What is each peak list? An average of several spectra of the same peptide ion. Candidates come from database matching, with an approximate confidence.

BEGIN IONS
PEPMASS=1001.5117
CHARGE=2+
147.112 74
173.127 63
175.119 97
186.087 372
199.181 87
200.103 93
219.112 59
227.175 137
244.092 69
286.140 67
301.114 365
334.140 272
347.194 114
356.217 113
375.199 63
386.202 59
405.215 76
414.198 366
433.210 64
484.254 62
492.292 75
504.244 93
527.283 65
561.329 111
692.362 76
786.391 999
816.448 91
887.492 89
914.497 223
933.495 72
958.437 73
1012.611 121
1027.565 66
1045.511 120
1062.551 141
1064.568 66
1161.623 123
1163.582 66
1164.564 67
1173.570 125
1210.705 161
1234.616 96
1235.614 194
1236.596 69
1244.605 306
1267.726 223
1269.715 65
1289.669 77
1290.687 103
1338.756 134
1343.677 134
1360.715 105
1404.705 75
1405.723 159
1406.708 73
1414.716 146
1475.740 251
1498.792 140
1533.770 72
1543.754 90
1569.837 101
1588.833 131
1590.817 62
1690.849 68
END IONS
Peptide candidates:
1. NADLIDAQVEQLMTLAEK [99%]
Mods: none
Molecular formula: C85H144N22O31S
Theoretical neutral mass: 2001.0089 Da
Explained intensity: 49%
Protein: Regulator of ribonuclease activity B (rraB, P0AF90)
Location: 86-103
Species: Escherichia coli
Fragment matches: y1 +K at 147.112; y3 +AE at 347.194; y5 +TL at 561.329; y6 +M at 692.362; y8 +QL at 933.495; y9 +E at 1062.551; y10 +V at 1161.623; y11 +Q at 1289.669; y12 +A at 1360.715; y13 +D at 1475.740; y14 +I at 1588.833; b2 +NA at 186.087; b3 +D at 301.114; b4 +L at 414.198; b5 +I at 527.283; y9-NH3 at 1045.511; y12-NH3 at 1343.677; y14-NH3++ at 786.391; a4 at 386.202; internal-LI-CO at 199.181; internal-AQ at 200.103; internal-LI at 227.175; y11 iso1 at 1290.687

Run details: Biological source: Escherichia coli. The method of fragmentation was HCD.